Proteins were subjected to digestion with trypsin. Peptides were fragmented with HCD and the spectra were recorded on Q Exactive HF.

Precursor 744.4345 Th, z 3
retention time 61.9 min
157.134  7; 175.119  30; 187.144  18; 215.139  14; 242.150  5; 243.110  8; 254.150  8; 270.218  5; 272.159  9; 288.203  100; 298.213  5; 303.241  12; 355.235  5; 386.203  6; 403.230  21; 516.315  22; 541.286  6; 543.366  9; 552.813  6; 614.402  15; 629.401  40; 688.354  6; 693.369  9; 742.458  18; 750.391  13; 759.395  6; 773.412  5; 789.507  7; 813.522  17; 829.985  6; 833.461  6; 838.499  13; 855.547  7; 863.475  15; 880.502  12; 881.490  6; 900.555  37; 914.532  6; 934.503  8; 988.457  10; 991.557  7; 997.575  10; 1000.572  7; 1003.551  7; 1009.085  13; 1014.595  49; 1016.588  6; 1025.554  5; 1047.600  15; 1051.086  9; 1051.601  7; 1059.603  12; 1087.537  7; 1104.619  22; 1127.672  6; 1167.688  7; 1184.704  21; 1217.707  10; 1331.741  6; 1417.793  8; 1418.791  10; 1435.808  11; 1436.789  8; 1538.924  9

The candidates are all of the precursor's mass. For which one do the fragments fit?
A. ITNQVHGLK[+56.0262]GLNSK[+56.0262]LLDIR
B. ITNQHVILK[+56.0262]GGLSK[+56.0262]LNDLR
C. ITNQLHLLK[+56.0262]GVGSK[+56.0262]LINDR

Candidate A: ITNQVHGLK[+56.0262]GLNSK[+56.0262]LLDIR. For the b and y ions, the match counts are 24 for A, 11 for B and 5 for C.

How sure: 90%
Fragment matches:
* 175.119 = y1
* 288.203 = y2
* 403.230 = y3
* 516.315 = y4
* 629.401 = y5
* 813.522 = y6
* 900.555 = y7
* 1014.595 = y8
* 1127.672 = y9
* 1184.704 = y10
* 1538.924 = y13
* 838.499 = y14^2
* 1009.085 = y17^2
* 1059.603 = y18^2
* 215.139 = b2
* 693.369 = b6
* 750.391 = b7
* 863.475 = b8
* 1047.600 = b9
* 1104.619 = b10
* 552.813 = b10^2
* 1217.707 = b11
* 1331.741 = b12
* 1418.791 = b13
* 386.203 = y3-NH3
* 997.575 = y8-NH3
* 829.985 = y14-NH3^2
* 1000.572 = y17-NH3^2
* 1051.086 = y18-NH3^2
* 187.144 = a2
* 242.150 = int. K[+56.0262]G
* 243.110 = int. NQ
* 254.150 = int. SK[+56.0262]-H2O
* 270.218 = int. LK[+56.0262]-CO
* 272.159 = int. SK[+56.0262]
* 298.213 = int. LK[+56.0262]
* 355.235 = int. GLK[+56.0262]